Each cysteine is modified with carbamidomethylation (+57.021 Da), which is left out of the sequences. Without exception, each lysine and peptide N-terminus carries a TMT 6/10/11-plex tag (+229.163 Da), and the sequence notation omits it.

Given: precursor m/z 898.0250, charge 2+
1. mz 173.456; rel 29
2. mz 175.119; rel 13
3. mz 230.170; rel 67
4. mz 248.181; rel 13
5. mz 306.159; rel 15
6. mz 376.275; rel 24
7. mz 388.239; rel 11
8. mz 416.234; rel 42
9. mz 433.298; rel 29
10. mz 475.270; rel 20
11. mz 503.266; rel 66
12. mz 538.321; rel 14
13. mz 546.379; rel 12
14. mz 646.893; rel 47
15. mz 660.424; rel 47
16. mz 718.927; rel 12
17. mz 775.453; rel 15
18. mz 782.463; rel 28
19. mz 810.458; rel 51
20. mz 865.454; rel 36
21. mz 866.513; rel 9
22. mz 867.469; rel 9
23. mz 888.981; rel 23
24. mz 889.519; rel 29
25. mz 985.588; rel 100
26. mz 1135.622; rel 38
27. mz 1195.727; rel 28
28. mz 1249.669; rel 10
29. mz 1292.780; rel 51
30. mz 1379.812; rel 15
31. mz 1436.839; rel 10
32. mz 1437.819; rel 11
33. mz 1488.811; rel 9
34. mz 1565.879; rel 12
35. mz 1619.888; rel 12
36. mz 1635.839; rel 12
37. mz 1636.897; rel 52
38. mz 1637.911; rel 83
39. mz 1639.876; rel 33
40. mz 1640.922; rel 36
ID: GESPPLPLDNLGK
P(correct): 99%
Mods: only the fixed ones
Theoretical neutral mass: 1794.0293 Da
Mass error: +3.4 ppm
Bonds covered: 9 of 12
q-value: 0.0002
Protein: Polyunsaturated fatty acid lipoxygenase ALOX15B (ALOX15B, O15296)
Protein positions: 31-43
Taxon: Homo sapiens
Neutral mass: 1794.035 Da
What each peak is:
- y7, 985.588
- cleaved tag, 230.170
- b3, 503.266
- b6, 810.458
- y10, 1292.780
- y4, 660.424
- y10^2+, 646.893
- b2, 416.234
- b9, 1135.622
- y2, 433.298
- a6, 782.463
- y9, 1195.727
- y1, 376.275
- a3, 475.270
- y11, 1379.812
- y5, 775.453
- y3, 546.379
- a2, 388.239
- b10, 1249.669

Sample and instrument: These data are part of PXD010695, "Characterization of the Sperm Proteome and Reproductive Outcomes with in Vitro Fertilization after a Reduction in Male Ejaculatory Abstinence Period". Material from Homo sapiens was analysed. Conditions of this sample: material: sperm from semen; clinical group: normal. The digesting enzyme was trypsin. Recorded with HCD fragmentation (instrument: Orbitrap Fusion).